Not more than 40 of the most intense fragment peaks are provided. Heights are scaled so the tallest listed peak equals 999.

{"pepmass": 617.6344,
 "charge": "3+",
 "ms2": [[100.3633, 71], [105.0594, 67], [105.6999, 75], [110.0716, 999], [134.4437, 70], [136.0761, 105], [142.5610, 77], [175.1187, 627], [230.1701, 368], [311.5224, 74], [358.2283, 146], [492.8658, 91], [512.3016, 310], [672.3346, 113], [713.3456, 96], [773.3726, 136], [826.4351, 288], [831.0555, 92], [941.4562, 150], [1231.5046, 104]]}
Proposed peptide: [+229.1629]-PANC[+57.0215]THDLYMIMR
Probability correct: 0.99
Mods: a TMT 6/10/11-plex tag on the N-terminus and carbamidomethylation on C4 | Monoisotopic mass: 1849.8840 Da | Matched intensity: 79% | Cleavages seen: 7 of 12 | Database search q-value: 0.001 | Neutral mass: 1849.881 Da | Order not fixed by the main ion series: P1-N3, Y9-M12
Matched peaks: 110.0716 imm(H), 175.1187 y1, 230.1701 intact tag, 512.3016 b3, 826.4351 y6, 941.4562 y7, 773.3726 b5, 672.3346 b4, 136.0761 imm(Y), 713.3456 y5

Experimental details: The sample was taken from Homo sapiens. Recorded for this sample: material: lysate mix of HEK293, K-562, HepG2 cells and placenta; method: kinobeads pull-down, TMT labelled. The peptides come from proteins digested with trypsin.